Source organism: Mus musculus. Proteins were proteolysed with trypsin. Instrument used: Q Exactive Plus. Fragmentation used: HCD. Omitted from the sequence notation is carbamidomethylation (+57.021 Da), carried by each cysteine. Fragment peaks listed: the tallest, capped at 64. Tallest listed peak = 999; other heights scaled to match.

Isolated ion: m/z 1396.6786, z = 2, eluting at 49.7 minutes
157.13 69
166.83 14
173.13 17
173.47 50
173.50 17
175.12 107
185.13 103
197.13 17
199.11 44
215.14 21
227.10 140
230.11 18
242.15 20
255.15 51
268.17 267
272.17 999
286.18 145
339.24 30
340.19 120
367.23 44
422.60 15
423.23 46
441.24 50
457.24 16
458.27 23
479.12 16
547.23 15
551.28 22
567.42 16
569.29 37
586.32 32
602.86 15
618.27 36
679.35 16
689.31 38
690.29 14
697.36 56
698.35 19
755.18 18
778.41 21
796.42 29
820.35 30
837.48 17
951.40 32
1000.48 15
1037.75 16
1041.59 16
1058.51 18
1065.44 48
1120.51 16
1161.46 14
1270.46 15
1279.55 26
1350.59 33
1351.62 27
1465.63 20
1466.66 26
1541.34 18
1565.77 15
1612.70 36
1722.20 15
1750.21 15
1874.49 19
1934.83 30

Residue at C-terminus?
Arginine (R)

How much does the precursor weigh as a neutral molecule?
The neutral mass is 2791.343 Da, from (m/z − 1.00728) × 2.

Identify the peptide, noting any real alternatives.
ALTVPELTQQVFDAK[+86.0368]NMMAACDPR [fairly high]

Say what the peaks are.
175.12 (y1+ +R) | 272.17 (y2+ +P) | 547.23 (y4+ +CD) | 618.27 (y5+ +A) | 689.31 (y6+ +A) | 820.35 (y7+ +M) | 951.40 (y8+ +M) | 1065.44 (y9+ +N) | 1279.55 (y10+ +K[+86.0368]) | 1350.59 (y11+ +A) | 1465.63 (y12+ +D) | 1612.70 (y13+ +F) | 185.13 (b2+ +AL) | 286.18 (b3+ +T) | 255.15 (y2-NH3+) | 268.17 (b3-H2O+) | 367.23 (b4-H2O+) | 157.13 (a2+) | 197.13 (internal VP) | 199.11 (internal PE-CO) | 215.14 (internal LT) | 227.10 (internal PE) | 230.11 (internal TQ) | 340.19 (internal PEL) | 441.24 (internal PELT) | 457.24 (internal TQQV) | 569.29 (internal PELTQ) | 697.36 (internal PELTQQ)

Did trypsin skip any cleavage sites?
No.

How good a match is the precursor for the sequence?
That is an error of +3.0 ppm, since the calculated m/z is 1396.6744.

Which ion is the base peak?
m/z 272.17 is assigned as y2+, that is, the last 2 residues (PR), charge 1+.